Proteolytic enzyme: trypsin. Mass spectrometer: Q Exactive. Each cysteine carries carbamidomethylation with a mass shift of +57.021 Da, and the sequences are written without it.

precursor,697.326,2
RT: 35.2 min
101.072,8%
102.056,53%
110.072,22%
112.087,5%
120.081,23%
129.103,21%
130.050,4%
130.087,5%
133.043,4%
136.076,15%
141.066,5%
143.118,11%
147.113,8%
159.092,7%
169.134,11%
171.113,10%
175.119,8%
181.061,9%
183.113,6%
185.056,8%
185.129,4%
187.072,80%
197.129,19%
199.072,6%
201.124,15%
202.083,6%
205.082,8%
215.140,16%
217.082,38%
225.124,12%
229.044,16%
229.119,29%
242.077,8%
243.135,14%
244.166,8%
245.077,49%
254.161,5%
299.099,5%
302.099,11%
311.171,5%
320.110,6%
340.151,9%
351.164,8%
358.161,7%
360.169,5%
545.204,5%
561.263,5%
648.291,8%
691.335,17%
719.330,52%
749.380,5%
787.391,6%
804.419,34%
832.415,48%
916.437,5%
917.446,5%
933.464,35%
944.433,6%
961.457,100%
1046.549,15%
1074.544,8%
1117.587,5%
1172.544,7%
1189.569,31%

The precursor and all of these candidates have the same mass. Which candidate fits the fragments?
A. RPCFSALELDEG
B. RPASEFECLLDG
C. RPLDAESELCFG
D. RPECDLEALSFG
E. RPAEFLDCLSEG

RPCFSALELDEG, candidate A. The counts of b and y ions that match are 11 for A, 1 for B, 1 for C, 1 for D and 3 for E.

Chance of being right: 99%
Interpreted peaks:
- 205.082: y2
- 320.110: y3
- 254.161: b2
- 561.263: b4
- 648.291: b5
- 719.330: b6
- 360.169: b6^2
- 832.415: b7
- 961.457: b8
- 1074.544: b9
- 1189.569: b10
- 187.072: y2-H2O
- 302.099: y3-H2O
- 351.164: b6-H2O^2
- 944.433: b8-NH3
- 1172.544: b10-NH3
- 691.335: a6
- 804.419: a7
- 933.464: a8
- 1046.549: a9
- 340.151: internal ELD-H2O
- 358.161: internal ELD
- 102.056: immonium E
- 112.087: immonium R-NH3
- 120.081: immonium F
- 133.043: immonium C(cam)